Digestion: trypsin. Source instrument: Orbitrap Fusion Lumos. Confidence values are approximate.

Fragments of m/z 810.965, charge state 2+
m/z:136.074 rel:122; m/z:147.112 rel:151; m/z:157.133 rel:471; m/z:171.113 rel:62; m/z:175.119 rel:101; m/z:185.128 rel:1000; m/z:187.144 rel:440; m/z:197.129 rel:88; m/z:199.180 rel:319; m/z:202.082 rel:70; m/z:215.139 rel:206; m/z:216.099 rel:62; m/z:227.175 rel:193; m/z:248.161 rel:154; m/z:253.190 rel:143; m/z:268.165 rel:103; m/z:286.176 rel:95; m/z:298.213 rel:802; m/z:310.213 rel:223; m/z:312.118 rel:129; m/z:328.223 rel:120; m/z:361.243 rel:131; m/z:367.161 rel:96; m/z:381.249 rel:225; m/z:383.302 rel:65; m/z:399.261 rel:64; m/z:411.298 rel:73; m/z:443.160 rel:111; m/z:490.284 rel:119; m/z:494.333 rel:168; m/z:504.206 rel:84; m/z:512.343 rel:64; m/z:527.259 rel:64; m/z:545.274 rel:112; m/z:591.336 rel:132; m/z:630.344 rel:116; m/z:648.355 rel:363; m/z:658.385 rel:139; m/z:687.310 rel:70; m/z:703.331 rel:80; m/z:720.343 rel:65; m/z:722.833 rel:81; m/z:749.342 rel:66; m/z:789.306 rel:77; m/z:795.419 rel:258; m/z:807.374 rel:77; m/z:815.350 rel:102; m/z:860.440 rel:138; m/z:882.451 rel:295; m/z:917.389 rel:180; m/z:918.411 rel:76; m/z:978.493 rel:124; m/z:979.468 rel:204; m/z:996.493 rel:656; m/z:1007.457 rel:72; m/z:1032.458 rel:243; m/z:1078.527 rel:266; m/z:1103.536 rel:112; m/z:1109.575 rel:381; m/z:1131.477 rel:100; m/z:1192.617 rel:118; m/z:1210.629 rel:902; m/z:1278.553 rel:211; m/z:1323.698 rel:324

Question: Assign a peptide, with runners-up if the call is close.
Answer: AIIITINSFGTELTK
Match confidence: 0.99
Alternatives: nothing close

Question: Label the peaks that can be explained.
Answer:
y1 147.11
a2 157.13
b2 185.13
int. IT-CO 187.14
int. IT-H2O 197.13
int. II-CO 199.18
int. NS 202.08
int. IT 215.14
int. II 227.18
y2 248.16
b3 298.21
int. IIT-H2O 310.21
int. IIT 328.22
y3 361.24
a4 383.30
b4 411.30
y4 490.28
b5-H2O 494.33
b5 512.34
y5 591.34
y6-H2O 630.34
y6 648.36
y7 795.42
y8 882.45
y9-H2O 978.49
y9-NH3 979.47
y9 996.49
y10 1109.58
y11-H2O 1192.62
y11 1210.63
y12 1323.70

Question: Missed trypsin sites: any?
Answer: It has none.

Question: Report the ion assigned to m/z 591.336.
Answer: m/z 591.336 is due to y5, that is, the last 5 residues (TELTK), charge 1+.

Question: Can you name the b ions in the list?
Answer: b2, b3, b4 and b5.